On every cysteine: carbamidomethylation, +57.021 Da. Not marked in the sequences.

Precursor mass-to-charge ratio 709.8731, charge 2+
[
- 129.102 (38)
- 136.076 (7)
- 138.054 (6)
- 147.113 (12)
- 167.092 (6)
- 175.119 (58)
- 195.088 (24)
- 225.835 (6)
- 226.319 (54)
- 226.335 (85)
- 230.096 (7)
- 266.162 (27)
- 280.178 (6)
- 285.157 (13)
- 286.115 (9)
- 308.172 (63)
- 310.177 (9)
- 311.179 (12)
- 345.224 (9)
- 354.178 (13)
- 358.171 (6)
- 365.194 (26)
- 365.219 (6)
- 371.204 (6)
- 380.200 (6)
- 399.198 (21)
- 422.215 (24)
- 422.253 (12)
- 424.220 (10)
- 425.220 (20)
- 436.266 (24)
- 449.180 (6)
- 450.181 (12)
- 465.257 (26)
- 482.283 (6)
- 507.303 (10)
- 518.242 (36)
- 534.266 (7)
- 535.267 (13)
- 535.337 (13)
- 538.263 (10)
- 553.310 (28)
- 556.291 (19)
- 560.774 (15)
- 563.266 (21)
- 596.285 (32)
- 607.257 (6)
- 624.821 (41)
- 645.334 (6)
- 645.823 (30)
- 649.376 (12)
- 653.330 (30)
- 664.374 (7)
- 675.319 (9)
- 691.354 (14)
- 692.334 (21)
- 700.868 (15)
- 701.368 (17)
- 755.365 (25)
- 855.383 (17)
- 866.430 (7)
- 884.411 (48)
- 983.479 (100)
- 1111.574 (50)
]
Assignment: IGHKVESDSYRK
Confidence in the match: very high, 99%
Elemental formula: C61H99N19O20
Calculated mass: 1417.7314 Da
Share of listed intensity explained: 42%
Residues whose order the peaks leave open: S7-D8, S9-R11
Peak labels:
147.113 → y1
553.310 → y4
755.365 → y6
884.411 → y7
983.479 → y8
1111.574 → y9
556.291 → y9^2
624.821 → y10^2
653.330 → y11^2
308.172 → b3
436.266 → b4
535.337 → b5
664.374 → b6
866.430 → b8
129.102 → y1-18
280.178 → a3
700.868 → parent-18^2
701.368 → parent-17^2
422.253 → int. GHKV
136.076 → immonium Y

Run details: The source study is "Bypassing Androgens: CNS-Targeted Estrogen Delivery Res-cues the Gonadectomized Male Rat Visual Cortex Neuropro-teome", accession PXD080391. The sample was obtained from Rattus norvegicus. Experimental condition: strain: Brown Norway; material: visual cortex; treatment: orchiectomy. Cleavage enzyme: trypsin. The peptides were measured on Orbitrap Exploris 480.